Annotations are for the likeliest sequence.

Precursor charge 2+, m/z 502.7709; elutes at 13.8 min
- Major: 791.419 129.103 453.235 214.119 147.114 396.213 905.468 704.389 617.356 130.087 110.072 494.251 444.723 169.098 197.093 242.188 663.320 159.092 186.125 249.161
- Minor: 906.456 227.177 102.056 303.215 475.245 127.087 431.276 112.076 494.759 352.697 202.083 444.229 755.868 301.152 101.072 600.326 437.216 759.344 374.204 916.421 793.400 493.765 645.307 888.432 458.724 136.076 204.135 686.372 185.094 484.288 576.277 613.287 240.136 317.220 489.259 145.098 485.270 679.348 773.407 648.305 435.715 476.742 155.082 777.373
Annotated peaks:
147.114 y1
303.215 y2
431.276 y3
617.356 y4
704.389 y5
352.697 y5++
791.419 y6
396.213 y6++
905.468 y7
453.235 y7++
214.119 b2
301.152 b3
129.103 y1-H2O
130.087 y1-NH3
600.326 y4-NH3
686.372 y5-H2O
773.407 y6-H2O
888.432 y7-NH3
444.229 y7-H2O++
444.723 y7-NH3++
197.093 b2-NH3
186.125 a2
493.765 precursor-H2O++
494.251 precursor-NH3++
202.083 int(NS)
101.072 imm Q
159.092 imm W
Leading candidate: VNSSWQRK (99%)
Monoisotopic mass: 1003.5199 Da
Matched intensity: 67%
Protein's organism: Homo sapiens
Precursor neutral mass: 1003.527 Da

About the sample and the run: Material from Homo sapiens was analysed. Experimental condition: method: Q Exactive, LC-MS/MS. The sample was digested using trypsin. The fragmentation method was HCD.